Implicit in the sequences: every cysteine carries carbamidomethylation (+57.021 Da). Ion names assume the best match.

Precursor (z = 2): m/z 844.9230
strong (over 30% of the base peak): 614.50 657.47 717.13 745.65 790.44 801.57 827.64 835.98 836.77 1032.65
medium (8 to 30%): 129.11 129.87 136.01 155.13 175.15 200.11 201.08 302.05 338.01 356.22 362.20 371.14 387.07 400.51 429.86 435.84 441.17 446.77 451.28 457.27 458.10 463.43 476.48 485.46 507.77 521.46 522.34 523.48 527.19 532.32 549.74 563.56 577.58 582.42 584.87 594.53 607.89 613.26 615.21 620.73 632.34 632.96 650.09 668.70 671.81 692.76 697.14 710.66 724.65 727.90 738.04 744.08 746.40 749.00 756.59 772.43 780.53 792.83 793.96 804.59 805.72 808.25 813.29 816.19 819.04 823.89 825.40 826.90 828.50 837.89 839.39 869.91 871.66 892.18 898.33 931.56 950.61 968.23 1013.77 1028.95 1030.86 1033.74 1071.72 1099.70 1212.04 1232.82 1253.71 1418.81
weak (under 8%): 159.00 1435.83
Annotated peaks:
* 175.15 = y1 +R
* 400.51 = y3 +KP
* 457.27 = y4 +G
* 657.47 = y6 +AE
* 772.43 = y7 +D
* 387.07 = y7++
* 1071.72 = y10 +GEI
* 614.50 = y11++ +R
* 745.65 = y13++ +FD
* 200.11 = b2 +AQ
* 804.59 = b7
* 1032.65 = b9 +ID
* 1232.82 = b11 +AE
* 835.98 = p-H2O++
* 1033.74 = b9 isotope
Best hit: AQFDRGEIDAEGKPR
Posterior probability: 99%
Elemental formula: C71H113N23O25
Theoretical neutral mass: 1687.8278 Da
Share of listed intensity explained: 27%
Cleavages seen: 9 of 14
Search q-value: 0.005
From protein: DnaJ domain-containing protein (KEC54_24030, A0A2N9AKA5)
Observed mass: 1687.831 Da

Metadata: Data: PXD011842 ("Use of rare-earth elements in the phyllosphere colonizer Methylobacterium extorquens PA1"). Origin (species): Methylorubrum extorquens PA1. Recorded for this sample: strain: PA1; material: bacterial cells. Proteolysis: trypsin. The spectra come from Orbitrap Fusion, and fragmentation was by HCD. Fragments were measured at unit resolution, so match them within 0.5 m/z.